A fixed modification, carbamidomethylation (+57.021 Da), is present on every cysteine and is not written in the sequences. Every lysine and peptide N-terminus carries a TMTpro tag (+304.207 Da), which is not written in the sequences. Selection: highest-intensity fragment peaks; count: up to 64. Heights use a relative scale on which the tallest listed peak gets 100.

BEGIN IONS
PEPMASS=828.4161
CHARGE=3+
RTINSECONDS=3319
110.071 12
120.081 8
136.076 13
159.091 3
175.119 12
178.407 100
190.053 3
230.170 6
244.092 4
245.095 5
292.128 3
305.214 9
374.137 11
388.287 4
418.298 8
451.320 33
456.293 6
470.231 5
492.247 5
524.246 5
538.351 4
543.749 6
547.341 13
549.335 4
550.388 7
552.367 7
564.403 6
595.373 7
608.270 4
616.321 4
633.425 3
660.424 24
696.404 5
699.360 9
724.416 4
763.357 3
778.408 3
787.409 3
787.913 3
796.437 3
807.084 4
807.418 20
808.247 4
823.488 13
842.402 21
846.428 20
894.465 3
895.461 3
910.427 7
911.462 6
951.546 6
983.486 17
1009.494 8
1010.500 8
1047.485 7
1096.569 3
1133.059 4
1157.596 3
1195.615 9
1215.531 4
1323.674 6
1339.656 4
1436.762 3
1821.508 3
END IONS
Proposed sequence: LEIYQEDQIHFM(ox)CPLAR
Est. probability: 99%
Competing matches: -
Modifications: oxidation on M12; Chemical formula: C104[13C]7H172N26[15N]2O32S2; Monoisotopic mass: 2482.2309 Da; Matched intensity: 43%; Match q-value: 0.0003; Protein's organism: Homo sapiens; Measured neutral mass: 2482.226 Da
Fragment matches:
110.071 → H immonium
120.081 → F immonium
136.076 → Y immonium
175.119 → y1
305.214 → cleaved tag
418.298 → b1
456.293 → y4
492.247 → y8-CH4SO++
524.246 → y8++
547.341 → b2
616.321 → y5
660.424 → b3
699.360 → y6-CH4SO
763.357 → y6
778.408 → b10-H2O++
787.409 → b10++
787.913 → b10++ iso1
807.084 → precursor-CH4SO+++
823.488 → b4
846.428 → y7-CH4SO
910.427 → y7
951.546 → b5
983.486 → y8-CH4SO
1047.485 → y8
1096.569 → y9-CH4SO
1195.615 → b7
1323.674 → b8
1339.656 → y11-CH4SO
1436.762 → b9

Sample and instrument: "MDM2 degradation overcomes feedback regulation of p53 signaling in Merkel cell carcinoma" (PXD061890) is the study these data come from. This one is from Homo sapiens. Digested with trypsin. The instrument was Orbitrap Fusion Lumos, and the fragmentation method was HCD.